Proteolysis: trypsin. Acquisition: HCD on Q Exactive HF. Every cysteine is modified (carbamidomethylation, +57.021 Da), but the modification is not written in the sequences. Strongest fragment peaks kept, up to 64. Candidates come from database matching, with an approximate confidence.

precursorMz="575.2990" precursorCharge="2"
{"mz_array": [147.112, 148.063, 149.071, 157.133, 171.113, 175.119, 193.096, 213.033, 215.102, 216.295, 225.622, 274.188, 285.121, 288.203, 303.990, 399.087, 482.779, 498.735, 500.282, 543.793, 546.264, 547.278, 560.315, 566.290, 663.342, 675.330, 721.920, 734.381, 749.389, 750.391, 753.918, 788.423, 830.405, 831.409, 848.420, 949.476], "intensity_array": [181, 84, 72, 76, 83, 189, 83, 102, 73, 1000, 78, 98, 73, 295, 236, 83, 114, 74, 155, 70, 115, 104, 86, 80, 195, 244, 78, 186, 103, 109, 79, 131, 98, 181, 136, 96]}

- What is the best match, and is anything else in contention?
  LSTNAYPDLR [99%]

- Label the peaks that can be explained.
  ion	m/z
y1	175.12
y2	288.20
y4	500.28
y5	663.34
y6	734.38
y7	848.42
y8	949.48
precursor-H2O^2+	566.29

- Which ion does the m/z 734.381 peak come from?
  Ion y6 is the peak at m/z 734.381: the last 6 residues (AYPDLR), charge 1+.

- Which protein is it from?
  Vitamin K-dependent protein S (PROS1, P07224), residues 102 to 111.

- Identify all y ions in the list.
  y1, y2, y4, y5, y6, y7 and y8.